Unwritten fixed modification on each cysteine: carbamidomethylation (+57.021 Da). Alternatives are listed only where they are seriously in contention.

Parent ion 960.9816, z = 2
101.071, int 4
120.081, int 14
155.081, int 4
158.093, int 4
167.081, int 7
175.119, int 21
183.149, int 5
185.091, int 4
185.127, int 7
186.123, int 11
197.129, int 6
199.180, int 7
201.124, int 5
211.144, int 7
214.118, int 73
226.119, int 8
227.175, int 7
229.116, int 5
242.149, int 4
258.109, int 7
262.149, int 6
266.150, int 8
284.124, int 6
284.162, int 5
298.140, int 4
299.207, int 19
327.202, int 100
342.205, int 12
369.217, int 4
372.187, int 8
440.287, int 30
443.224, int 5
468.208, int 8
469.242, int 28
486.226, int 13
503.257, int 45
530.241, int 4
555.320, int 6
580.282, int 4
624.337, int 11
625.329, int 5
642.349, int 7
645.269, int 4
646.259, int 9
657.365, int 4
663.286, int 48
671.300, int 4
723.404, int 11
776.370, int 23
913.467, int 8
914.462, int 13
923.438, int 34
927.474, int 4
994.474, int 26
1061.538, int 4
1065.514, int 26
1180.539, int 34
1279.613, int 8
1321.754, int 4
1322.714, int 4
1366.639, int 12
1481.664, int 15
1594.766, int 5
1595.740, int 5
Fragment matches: 175.119 (y1), 262.149 (y2), 503.257 (y5), 663.286 (y6), 776.370 (y7), 923.438 (y8), 994.474 (y9), 1065.514 (y10), 1180.539 (y11), 1279.613 (y12), 1366.639 (y13), 1481.664 (y14), 1594.766 (y15), 214.118 (b2), 327.202 (b3), 440.287 (b4), 642.349 (b6), 927.474 (b9), 158.093 (y1-NH3), 486.226 (y5-NH3), 645.269 (y6-H2O), 646.259 (y6-NH3), 624.337 (b6-H2O), 723.404 (b7-H2O), 186.123 (a2), 299.207 (a3), 155.081 (int PG), 199.180 (int II-CO), 201.124 (int LD-CO), 227.175 (int II), 229.116 (int LD), 258.109 (int DAA), 342.205 (int ILD), 120.081 (immonium F)
Leading candidate: [Carbamyl]-GIILDSVDAAFICPGSSR 0.99
Precursor error: +3.9 ppm; Bonds covered: 14 of 17; From protein: Hemopexin (HPX, P02790); Position in protein: 354-371; Species: Homo sapiens; Precursor neutral mass: 1919.949 Da; Residues whose order the peaks leave open: G1-I2, P14-S16

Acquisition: Organism(s): Homo sapiens. Conditions of this sample: material: breast tumour tissue (FFPE) spiked with super-SILAC mix. The method of fragmentation was HCD.